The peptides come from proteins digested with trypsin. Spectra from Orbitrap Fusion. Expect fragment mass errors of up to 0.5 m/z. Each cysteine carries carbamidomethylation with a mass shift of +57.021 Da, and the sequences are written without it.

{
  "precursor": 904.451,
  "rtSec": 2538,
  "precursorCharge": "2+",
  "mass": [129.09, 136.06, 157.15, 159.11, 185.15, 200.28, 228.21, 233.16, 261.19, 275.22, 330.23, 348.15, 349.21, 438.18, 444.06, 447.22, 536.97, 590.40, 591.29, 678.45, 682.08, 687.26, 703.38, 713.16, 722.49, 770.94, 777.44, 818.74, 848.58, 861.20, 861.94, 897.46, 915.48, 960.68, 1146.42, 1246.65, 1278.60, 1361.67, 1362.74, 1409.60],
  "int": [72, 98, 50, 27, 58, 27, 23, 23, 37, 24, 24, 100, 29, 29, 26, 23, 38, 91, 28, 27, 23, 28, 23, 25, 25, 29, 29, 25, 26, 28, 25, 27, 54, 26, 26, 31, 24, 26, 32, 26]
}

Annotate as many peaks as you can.
129.09 (y1-H2O+) | 136.06 (imm. Y) | 157.15 (a2+) | 185.15 (b2+) | 275.22 (y2+) | 330.23 (b3-H2O+) | 348.15 (b3+) | 447.22 (b4+) | 777.44 (b7+) | 861.20 (y14++) | 960.68 (y7+) | 1246.65 (y10+) | 1361.67 (y11+)

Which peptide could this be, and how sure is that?
1) SPYVDTNAFYDFLKK [99%]